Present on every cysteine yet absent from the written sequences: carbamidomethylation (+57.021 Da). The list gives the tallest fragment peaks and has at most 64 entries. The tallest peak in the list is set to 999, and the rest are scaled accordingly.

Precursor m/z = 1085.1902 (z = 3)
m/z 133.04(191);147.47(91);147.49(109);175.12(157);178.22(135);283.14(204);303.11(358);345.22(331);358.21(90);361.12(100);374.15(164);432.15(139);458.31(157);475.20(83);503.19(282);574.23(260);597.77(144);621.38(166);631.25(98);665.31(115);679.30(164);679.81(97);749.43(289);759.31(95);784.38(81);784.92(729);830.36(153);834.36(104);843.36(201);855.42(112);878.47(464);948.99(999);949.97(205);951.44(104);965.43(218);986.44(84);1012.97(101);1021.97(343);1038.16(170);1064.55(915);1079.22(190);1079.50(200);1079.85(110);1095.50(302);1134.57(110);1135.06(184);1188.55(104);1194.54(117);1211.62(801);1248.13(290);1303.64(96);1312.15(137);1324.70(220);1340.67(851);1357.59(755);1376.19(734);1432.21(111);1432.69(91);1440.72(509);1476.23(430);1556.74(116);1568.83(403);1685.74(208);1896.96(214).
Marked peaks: {"175.12": "y1 +R", "345.22": "y3 +GL", "458.31": "y4 +L", "749.43": "y6 +QY", "878.47": "y7 +E", "1064.55": "y8 +W", "1211.62": "y9 +F", "1324.70": "y10 +L", "1568.83": "y12 +PF", "784.92": "y12^2", "1896.96": "y16", "948.99": "y16^2", "1134.57": "y19^2 +HAY", "1248.13": "y22^2 +AGV", "1312.15": "y23^2 +Q", "1340.67": "y24^2 +G", "1376.19": "y25^2 +A", "1440.72": "y26^2 +E", "1476.23": "y27^2 +A", "303.11": "b3 +AAC", "374.15": "b4 +A", "503.19": "b5 +E", "574.23": "b6 +A", "631.25": "b7 +G", "759.31": "b8 +Q", "830.36": "b9 +A", "986.44": "b11 +GV", "1194.54": "b13 +HA", "597.77": "b13^2", "1357.59": "b14 +Y", "679.30": "b14^2", "1685.74": "b18", "843.36": "b18^2", "965.43": "b20^2 +PF", "1021.97": "b21^2 +L", "1095.50": "b22^2 +F", "1188.55": "b23^2 +W", "1303.64": "y23-NH3^2", "1432.21": "y26-NH3^2", "834.36": "b18-H2O^2", "1012.97": "b21-H2O^2", "475.20": "a5", "358.21": "PFL internal", "361.12": "CAE internal", "432.15": "ACAE internal", "133.04": "imm C(cam)", "679.81": "b14^2 M+1", "1135.06": "y19^2 M+1"}
Proposed sequence: AACAEAGQAGVHAYPSGSPFLFWEQYLGLR, 0.99
Calculated monoisotopic mass: 3252.5451 Da | Precursor mass error: +1.1 ppm | Intensity explained: 86% | Bond coverage: 19 of 29 | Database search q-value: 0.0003 | Order not fixed by the main ion series: A1-C3, G10-V11, H12-A13, P15-S18, P19-F20, Q25-Y26, G28-L29

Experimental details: Acquisition: HCD on Orbitrap Fusion ETD. The peptides are synthetic standards.